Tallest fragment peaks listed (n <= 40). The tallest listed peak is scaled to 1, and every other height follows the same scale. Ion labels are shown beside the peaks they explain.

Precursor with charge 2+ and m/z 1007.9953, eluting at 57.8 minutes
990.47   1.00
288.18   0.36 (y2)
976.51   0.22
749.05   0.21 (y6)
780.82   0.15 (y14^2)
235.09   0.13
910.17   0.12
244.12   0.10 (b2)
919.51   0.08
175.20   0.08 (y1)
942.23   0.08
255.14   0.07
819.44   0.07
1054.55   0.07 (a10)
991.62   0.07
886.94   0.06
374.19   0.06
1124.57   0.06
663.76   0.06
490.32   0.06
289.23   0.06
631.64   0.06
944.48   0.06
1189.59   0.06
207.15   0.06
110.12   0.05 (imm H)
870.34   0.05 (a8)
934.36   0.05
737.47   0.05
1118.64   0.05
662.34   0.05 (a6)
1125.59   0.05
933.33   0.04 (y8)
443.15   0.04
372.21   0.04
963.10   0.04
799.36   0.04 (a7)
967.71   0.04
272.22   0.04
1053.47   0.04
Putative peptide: DQPDPHHAALALM(ox)QADLR (0.90)
Mods: oxidation on M13
Molecular formula: C85H135N27O28S
Matched intensity: 30%
Backbone bonds with an ion: 6 of 17
Observed mass: 2013.976 Da

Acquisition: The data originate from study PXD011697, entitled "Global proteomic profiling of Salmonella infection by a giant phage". Sample organism: Salmonella phage SPN3US. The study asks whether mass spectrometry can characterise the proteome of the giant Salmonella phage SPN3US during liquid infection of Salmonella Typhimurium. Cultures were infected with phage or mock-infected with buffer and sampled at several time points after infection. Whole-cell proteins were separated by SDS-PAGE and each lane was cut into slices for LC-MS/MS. Conditions of this sample: material: cells; medium: M9CA medium with glucose. Proteins were cut into peptides with trypsin. Analysis was carried out on Orbitrap Fusion Lumos. Expect fragment mass errors of up to 0.5 m/z.